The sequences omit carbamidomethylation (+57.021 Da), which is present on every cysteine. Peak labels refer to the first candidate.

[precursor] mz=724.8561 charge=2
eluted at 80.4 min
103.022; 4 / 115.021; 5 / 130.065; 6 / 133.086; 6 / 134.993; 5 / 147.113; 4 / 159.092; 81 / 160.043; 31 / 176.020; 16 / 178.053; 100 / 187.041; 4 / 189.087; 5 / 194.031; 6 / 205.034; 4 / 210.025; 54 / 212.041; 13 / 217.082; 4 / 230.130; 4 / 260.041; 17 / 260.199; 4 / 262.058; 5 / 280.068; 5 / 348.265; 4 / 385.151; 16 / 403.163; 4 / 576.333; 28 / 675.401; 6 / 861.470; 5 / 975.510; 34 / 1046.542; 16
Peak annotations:
y1+	147.113
immonium W	159.092
a2+	189.087
b2+	217.082
y2+	260.199
b3-H2O+	385.151
b3+	403.163
y5+	576.333
y6+	675.401
y8+	861.470
y9+	975.510
y10+	1046.542
Plausible peptides:
1) DTWANDAVSQTIK (99%)
Monoisotopic mass: 1447.6943 Da | Precursor mass error: +2.3 ppm | Matched intensity: 42% | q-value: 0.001 | Residues the ladder does not order: D1-T2, D6-A7, S9-T11

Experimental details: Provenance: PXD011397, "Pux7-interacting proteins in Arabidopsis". Species of origin: Arabidopsis thaliana. The sample: material: seedlings; medium: liquid GM medium; extract: GFP-Trap pull-down eluate. Digested with trypsin. Instrument: Q Exactive, HCD.